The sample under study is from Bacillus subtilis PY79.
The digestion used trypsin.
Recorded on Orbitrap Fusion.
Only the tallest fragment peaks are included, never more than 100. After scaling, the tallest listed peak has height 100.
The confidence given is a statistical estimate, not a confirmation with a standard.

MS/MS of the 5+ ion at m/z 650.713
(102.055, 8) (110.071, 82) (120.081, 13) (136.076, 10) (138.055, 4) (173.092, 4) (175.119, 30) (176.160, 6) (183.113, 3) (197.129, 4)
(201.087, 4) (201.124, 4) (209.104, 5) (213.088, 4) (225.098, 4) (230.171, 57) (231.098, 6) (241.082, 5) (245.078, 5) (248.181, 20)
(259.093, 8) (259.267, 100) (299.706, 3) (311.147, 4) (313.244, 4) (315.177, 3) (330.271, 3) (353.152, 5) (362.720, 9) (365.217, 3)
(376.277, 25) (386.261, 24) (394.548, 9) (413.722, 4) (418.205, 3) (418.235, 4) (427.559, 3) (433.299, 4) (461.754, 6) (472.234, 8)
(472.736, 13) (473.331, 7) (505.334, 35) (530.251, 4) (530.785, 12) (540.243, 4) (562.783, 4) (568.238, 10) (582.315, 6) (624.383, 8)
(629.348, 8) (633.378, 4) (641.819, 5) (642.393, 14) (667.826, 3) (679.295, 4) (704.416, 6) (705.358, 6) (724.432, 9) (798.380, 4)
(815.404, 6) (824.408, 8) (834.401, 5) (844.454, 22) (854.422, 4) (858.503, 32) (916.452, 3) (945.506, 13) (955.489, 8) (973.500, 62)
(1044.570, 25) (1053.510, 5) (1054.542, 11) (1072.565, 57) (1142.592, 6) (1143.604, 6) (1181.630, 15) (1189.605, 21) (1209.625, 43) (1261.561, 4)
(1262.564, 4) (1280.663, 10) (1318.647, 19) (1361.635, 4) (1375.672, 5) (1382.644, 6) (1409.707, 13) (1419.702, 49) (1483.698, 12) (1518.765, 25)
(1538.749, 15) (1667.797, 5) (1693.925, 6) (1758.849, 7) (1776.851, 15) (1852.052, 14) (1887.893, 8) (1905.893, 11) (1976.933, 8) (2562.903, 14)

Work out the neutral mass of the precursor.
Subtract 1.00728 from the m/z and multiply the result by 5: 3248.529 Da.

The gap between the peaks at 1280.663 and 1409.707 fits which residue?
Gap 129.044: glutamate (E), residue mass 129.043.

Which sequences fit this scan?
1) FK[TMT6plex]HSDEVHAEEEVTEESDK[TMT6plex]M[Oxidation]QDR, probability 99%

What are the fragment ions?
* 102.055 = immonium E
* 110.071 = immonium H
* 120.081 = immonium F
* 175.119 = y1
* 230.171 = tag ion
* 365.217 = b4++
* 413.722 = b5-H2O++
* 418.205 = y3
* 427.559 = b9+++
* 461.754 = y5++
* 505.334 = b2
* 530.785 = y7-CH4SO++
* 562.783 = y7++
* 624.383 = b3-H2O
* 642.393 = b3
* 705.358 = b10++
* 834.401 = b12++
* 844.454 = b5
* 858.503 = y5-CH4SO
* 945.506 = a6
* 955.489 = b6-H2O
* 973.500 = b6
* 1044.570 = a7
* 1072.565 = b7
* 1181.630 = a8
* 1189.605 = y8-CH4SO
* 1209.625 = b8
* 1280.663 = b9
* 1318.647 = y9-CH4SO
* 1382.644 = y9
* 1409.707 = b10
* 1419.702 = y10-CH4SO
* 1483.698 = y10
* 1518.765 = y11-CH4SO
* 1538.749 = b11
* 1667.797 = b12
* 1776.851 = y13-CH4SO
* 1905.893 = y14-CH4SO
* 1976.933 = y15-CH4SO

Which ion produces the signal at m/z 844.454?
The peak at m/z 844.454 is the ion b5, which here means the first 5 residues (FKHSD), charge 1+.

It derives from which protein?
Uncharacterized protein YhcC (yhcC, P54587), residues 88 to 110.